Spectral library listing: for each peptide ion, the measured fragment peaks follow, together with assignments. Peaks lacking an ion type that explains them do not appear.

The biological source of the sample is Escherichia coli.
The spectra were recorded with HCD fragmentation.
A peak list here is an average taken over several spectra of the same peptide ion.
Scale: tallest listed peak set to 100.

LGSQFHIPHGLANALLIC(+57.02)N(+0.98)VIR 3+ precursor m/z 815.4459
{775.414, 100.0%} y(6)
{888.497, 98.4%} y(7)
{171.113, 71.3%} b(2)
{175.119, 64.4%} y(1)
{662.330, 59.4%} y(5)
{1001.578, 54.9%} y(8)
{1186.659, 44.9%} y(10)
{783.411, 40.4%} b(7)
{1257.698, 40.1%} y(11)
{722.873, 39.5%} b(14)(2+) iso1
{722.374, 38.4%} b(14)(2+)
{1072.614, 30.4%} y(9)
{670.329, 29.6%} b(6)
{288.203, 26.0%} y(2)
{240.134, 19.7%} b(3)-H2O
{594.317, 15.1%} b(11)(2+)
Assignment confidence: high

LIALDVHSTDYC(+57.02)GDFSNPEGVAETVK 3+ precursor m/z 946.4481
{929.495, 100.0%} y(9)
{199.181, 69.5%} a(2)
{227.176, 37.6%} b(2)
{120.081, 35.9%} Imm-F
{703.400, 35.5%} y(7)
{465.250, 31.2%} y(9)(2+)
{547.310, 28.3%} y(5)
{298.213, 22.6%} b(3)
{1130.569, 20.6%} y(11)
{136.076, 18.5%} Imm-Y
{1043.531, 17.4%} y(10)
{333.086, 17.3%} int. C(+57.02)GD
{129.102, 16.3%} y(1)-H2O
{147.113, 15.2%} y(1)
{832.439, 11.9%} y(8)
{227.103, 11.3%} int. PE
{476.271, 10.4%} y(4)
{383.193, 10.2%} int. PEGV
{284.124, 10.1%} int. PEG
{347.229, 9.6%} y(3)
{130.087, 8.4%} y(1)-NH3
{1277.640, 7.8%} y(12)
{1449.679, 7.8%} y(14)
Assignment confidence: high